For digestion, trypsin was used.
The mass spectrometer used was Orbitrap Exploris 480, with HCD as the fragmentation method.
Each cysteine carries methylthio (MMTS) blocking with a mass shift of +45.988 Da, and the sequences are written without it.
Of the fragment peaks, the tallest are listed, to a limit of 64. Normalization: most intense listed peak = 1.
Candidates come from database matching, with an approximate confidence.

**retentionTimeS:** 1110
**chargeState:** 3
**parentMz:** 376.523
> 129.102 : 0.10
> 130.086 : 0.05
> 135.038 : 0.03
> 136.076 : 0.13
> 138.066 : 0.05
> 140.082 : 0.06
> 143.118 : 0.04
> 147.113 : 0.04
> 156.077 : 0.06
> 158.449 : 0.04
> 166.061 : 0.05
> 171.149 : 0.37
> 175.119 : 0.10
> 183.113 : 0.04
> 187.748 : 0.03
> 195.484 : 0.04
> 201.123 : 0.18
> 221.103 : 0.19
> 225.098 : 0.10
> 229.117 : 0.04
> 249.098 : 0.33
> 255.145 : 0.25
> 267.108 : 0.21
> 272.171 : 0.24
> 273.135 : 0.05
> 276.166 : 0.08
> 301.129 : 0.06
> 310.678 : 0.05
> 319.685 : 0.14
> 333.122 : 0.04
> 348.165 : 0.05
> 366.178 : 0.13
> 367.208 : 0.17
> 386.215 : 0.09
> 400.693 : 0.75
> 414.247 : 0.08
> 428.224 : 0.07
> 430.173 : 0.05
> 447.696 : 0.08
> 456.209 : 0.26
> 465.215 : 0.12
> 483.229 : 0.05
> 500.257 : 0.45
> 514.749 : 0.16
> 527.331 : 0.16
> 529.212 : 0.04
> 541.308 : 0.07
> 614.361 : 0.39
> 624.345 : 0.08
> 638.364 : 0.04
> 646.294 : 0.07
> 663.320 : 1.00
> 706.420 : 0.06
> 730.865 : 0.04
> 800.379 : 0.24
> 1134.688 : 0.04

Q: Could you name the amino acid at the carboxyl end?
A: R (arginine).

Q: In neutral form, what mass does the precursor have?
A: 1126.547 Da = 3 × (m/z − 1.00728).

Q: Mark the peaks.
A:
* 175.119 = y1 +R
* 272.171 = y2 +P
* 386.215 = y3 +N
* 500.257 = y4 +N
* 663.320 = y5 +Y
* 800.379 = y6 +H
* 400.693 = y6^2+
* 465.215 = y7^2+ +E
* 514.749 = y8^2+ +V
* 255.145 = y2-NH3
* 483.229 = y4-NH3
* 646.294 = y5-NH3
* 456.209 = y7-H2O^2+
* 171.149 = a2
* 201.123 = int. VE-CO
* 229.117 = int. VE
* 249.098 = int. EH-H2O
* 267.108 = int. EH
* 273.135 = int. HY-CO
* 301.129 = int. HY
* 348.165 = int. VEH-H2O
* 366.178 = int. VEH
* 430.173 = int. EHY
* 529.212 = int. HYNN
* 136.076 = immonium Y

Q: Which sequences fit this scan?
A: VVEHYNNPR
Estimated confidence: 99%
Other contenders: none in contention

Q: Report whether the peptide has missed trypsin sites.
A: No missed sites.

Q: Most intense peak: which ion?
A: The peak at m/z 663.320 is assigned to y5, which represents the last 5 residues (YNNPR), charge 1+.

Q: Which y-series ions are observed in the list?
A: y1, y2, y3, y4, y5, y6, y7 and y8.